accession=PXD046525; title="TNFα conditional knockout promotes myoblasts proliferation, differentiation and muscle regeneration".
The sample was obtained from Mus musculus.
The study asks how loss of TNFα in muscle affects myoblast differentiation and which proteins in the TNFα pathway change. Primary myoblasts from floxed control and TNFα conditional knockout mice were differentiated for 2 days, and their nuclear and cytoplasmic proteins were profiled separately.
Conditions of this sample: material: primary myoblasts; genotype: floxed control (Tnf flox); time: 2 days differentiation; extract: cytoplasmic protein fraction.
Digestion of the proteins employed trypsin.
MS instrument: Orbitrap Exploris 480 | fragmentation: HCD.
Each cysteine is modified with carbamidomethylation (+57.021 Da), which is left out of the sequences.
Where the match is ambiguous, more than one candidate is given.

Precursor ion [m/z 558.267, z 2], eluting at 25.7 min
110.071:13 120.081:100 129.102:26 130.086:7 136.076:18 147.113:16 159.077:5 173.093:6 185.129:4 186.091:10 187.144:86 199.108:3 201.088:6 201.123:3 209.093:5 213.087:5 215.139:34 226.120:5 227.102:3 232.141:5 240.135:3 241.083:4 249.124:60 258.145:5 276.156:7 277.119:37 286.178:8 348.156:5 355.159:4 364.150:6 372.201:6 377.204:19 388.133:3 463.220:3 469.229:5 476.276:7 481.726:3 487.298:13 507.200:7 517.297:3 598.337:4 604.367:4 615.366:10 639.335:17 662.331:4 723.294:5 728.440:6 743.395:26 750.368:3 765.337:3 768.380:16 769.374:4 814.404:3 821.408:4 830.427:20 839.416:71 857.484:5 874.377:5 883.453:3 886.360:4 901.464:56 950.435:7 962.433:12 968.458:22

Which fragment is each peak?
120.081 immonium F, 129.102 y1-18, 130.086 y1-17, 136.076 immonium Y, 147.113 y1, 173.093 int. EA-28, 201.088 int. EA, 201.123 int. VT, 249.124 a2, 258.145 y2-18, 276.156 y2, 277.119 b2, 348.156 b3, 364.150 int. AEY, 377.204 y3, 463.220 int. AEYV, 476.276 y4, 639.335 y5, 750.368 y6-18, 768.380 y6, 821.408 y7-18, 839.416 y7, 968.458 y8

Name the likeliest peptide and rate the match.
FEAEYVTEK
Match probability: 0.99
Could also be: none found
Probable second peptide in the scan: TLASPEQLEK [z=2] - 215.139 b2, 286.178 b3, 517.297 y4, 743.395 y6, 830.427 y7, 901.464 y8